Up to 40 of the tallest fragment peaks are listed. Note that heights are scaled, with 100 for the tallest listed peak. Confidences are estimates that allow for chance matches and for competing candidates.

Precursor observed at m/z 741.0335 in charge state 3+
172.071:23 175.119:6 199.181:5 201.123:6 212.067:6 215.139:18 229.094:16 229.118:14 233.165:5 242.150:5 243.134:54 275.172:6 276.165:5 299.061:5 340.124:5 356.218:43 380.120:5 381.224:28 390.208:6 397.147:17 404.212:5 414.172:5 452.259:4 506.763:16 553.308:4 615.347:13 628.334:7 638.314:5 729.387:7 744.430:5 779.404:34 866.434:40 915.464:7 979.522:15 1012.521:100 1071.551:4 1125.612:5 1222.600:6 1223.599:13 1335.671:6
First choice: [Carbamyl]-QGQGMVELLDQLSPETAPHK
How sure: 85%
Alternative assignments: none close
Mods: carbamylation on the N-terminus
Chemical formula: C94H153N27O33S
Monoisotopic mass: 2220.0845 Da
Error: -2.6 ppm
Neutral mass: 2220.079 Da
Order not fixed by the main ion series: Q3-G4, M5-L9, D10-Q11, P14-E15, P18-K20
Peak annotations:
m/z 172.071: b1
m/z 212.067: b2-NH3
m/z 229.094: b2
m/z 340.124: b3-NH3
m/z 356.218: ELL internal
m/z 381.224: y3
m/z 390.208: y7++
m/z 397.147: b4-NH3
m/z 414.172: b4
m/z 452.259: y4
m/z 553.308: y5
m/z 779.404: y7
m/z 866.434: y8
m/z 979.522: y9
m/z 1222.600: y11

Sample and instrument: Sample from Nematostella vectensis. Protein digestion was performed with trypsin. Fragment spectra were generated by HCD and measured on Q Exactive.